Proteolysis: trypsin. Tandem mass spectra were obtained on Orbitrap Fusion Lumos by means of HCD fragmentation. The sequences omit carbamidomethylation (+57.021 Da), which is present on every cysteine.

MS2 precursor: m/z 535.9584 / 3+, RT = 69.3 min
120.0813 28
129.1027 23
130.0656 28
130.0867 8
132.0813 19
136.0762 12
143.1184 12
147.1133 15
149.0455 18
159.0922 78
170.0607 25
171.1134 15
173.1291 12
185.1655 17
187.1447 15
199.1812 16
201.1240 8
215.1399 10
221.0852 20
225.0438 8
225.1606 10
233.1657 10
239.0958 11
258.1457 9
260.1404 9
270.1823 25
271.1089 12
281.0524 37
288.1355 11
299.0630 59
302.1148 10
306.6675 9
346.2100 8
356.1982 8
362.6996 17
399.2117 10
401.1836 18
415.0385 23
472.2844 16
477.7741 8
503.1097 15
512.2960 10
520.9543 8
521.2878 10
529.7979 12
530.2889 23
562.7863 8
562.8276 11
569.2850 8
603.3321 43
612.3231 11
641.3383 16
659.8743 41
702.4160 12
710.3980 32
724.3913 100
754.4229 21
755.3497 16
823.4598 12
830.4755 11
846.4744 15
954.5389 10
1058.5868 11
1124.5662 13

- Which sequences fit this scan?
  WTLFDLQDKLAQK
Estimated confidence: 99%

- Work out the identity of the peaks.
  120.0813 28 Imm-F
129.1027 23 y1-H2O
130.0656 28 ?
130.0867 8 y1-NH3
132.0813 19 ?
136.0762 12 ?
143.1184 12 ?
147.1133 15 y1
149.0455 18 ?
159.0922 78 Imm-W
170.0607 25 ?
171.1134 15 ?
173.1291 12 ?
185.1655 17 ?
187.1447 15 ?
199.1812 16 ?
201.1240 8 ?
215.1399 10 ?
221.0852 20 ?
225.0438 8 ?
225.1606 10 ?
233.1657 10 ?
239.0958 11 ?
258.1457 9 y2-NH3
260.1404 9 a2
270.1823 25 ?
271.1089 12 ?
281.0524 37 ?
288.1355 11 b2
299.0630 59 ?
302.1148 10 ?
306.6675 9 ?
346.2100 8 y3
356.1982 8 ?
362.6996 17 ?
399.2117 10 ?
401.1836 18 ?
415.0385 23 ?
472.2844 16 y8 2+
477.7741 8 ?
503.1097 15 ?
512.2960 10 ?
520.9543 8 ?
521.2878 10 y9-NH3 2+
529.7979 12 y9 2+
530.2889 23 p-NH3 3+
562.7863 8 ?
562.8276 11 ?
569.2850 8 ?
603.3321 43 y10 2+
612.3231 11 ?
641.3383 16 ?
659.8743 41 y11 2+
702.4160 12 y6
710.3980 32 y12 2+
724.3913 100 ?
754.4229 21 ?
755.3497 16 ?
823.4598 12 ?
830.4755 11 y7
846.4744 15 ?
954.5389 10 ?
1058.5868 11 y9
1124.5662 13 ?
Looks chimeric with: IGVIVDWVPAHFPR, charge 3, m/z 535.97; its peaks: 171.1134 b2; 270.1823 b3; 724.3913 y6; 823.4598 y7; 1124.5662 y9